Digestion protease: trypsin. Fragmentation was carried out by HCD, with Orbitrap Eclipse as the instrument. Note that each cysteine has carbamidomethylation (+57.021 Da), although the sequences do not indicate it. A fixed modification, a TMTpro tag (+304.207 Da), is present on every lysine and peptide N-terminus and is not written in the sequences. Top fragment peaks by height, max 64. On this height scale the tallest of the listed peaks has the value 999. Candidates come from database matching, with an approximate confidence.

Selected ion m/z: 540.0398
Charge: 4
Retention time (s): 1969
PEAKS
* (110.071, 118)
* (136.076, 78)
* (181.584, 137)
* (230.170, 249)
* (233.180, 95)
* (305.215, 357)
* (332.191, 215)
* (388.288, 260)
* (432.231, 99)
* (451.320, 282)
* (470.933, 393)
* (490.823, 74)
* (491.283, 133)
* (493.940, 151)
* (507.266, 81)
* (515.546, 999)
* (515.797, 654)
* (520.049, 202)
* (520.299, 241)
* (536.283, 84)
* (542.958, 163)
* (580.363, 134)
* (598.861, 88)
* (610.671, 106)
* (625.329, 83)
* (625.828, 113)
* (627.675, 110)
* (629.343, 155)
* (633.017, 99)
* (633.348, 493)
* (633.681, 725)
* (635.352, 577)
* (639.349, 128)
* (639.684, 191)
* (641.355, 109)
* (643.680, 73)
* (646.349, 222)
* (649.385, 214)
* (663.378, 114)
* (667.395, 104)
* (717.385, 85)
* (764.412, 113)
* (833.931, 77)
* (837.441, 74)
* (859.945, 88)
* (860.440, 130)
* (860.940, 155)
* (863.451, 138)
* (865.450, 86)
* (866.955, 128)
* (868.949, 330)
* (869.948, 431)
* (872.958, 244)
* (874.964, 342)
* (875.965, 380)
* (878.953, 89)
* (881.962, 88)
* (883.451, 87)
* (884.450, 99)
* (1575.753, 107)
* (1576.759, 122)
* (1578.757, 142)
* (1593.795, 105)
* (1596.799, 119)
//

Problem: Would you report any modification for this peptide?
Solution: Yes. Modification list: phosphorylation on S8.

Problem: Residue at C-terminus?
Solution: Lysine, i.e. K.

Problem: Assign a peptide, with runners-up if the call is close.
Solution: SRDAEKDS[+79.9663]EK
Reliability: 99%

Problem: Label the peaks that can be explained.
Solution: 515.546: p-H3PO4++++; 515.797: p-H3PO4++++ iso1; 470.933: b7+++; 305.215: whole tag; 451.320: y1+; 646.349: b3-NH3+; 332.191: b3++; 649.385: y3-H3PO4+; 863.451: b5+; 580.363: y2+; 663.378: b3+; 764.412: y4-H3PO4+; 432.231: b5++; 598.861: y5-H3PO4++; 883.451: y9++; 717.385: b4-NH3+

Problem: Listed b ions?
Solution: b3, b5 and b7.